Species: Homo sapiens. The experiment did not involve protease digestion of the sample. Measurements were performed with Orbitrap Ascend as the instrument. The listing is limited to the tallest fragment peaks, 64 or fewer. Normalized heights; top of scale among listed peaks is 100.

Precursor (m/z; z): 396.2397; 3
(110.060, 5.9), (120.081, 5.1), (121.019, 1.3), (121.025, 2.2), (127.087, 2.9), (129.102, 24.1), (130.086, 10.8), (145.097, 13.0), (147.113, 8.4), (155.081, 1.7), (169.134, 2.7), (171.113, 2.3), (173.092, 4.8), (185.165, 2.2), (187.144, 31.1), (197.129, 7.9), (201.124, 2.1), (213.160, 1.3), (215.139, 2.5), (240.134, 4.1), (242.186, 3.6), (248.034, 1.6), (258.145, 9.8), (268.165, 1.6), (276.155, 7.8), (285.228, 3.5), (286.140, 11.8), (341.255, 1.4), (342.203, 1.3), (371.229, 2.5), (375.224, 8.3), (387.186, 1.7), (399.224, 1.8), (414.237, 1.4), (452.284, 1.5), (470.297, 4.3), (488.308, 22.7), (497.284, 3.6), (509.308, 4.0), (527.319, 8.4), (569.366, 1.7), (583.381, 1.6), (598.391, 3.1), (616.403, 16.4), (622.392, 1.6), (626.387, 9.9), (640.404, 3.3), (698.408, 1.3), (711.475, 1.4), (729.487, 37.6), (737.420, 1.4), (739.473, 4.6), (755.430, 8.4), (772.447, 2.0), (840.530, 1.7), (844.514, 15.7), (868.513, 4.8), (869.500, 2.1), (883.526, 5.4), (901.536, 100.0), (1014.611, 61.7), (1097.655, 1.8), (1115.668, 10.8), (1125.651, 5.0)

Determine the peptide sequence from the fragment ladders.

Charge 3+ and m/z 396.2397 put the neutral mass of the precursor at 1185.697 Da.

y series (read from the C-terminus; start 19.018, water plus a proton):
y1 147.113: +128.095 = K
y2 276.155: +129.042 = E
y3 375.224: +99.069 = V
y4 488.308: +113.084 = L/I
y5 616.403: +128.095 = K
y6 729.487: +113.084 = L/I
y7 844.514: +115.027 = D
y8 901.536: +57.022 = G
y9 1014.611: +113.075 = L/I
y10 1115.668: +101.057 = T
Gap between the last y ion and the whole peptide (MH+): 71.04 = A

Match = ATLGDLKLVEK, mass (calc.) = 1185.697 Da. These steps cannot tell L from I.

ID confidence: very high
Ion assignments: 147.113 y1 +K; 276.155 y2 +E; 375.224 y3 +V; 488.308 y4 +L; 616.403 y5 +K; 729.487 y6 +L; 844.514 y7 +D; 901.536 y8 +G; 1014.611 y9 +L; 1115.668 y10 +T; 173.092 b2 +AT; 129.102 y1-H2O; 130.086 y1-NH3; 258.145 y2-H2O; 470.297 y4-H2O; 598.391 y5-H2O; 711.475 y6-H2O; 883.526 y8-H2O; 1097.655 y10-H2O; 155.081 b2-H2O; 268.165 b3-H2O; 145.097 a2; 171.113 LG internal; 185.165 LV-CO internal; 187.144 TL-CO internal; 197.129 TL-H2O internal; 213.160 LV internal; 215.139 TL internal; 242.186 LK internal; 286.140 LGD internal; 341.255 KLV internal; 342.203 LVE internal; 387.186 TLGD internal; 399.224 LGDL internal; 414.237 GDLK internal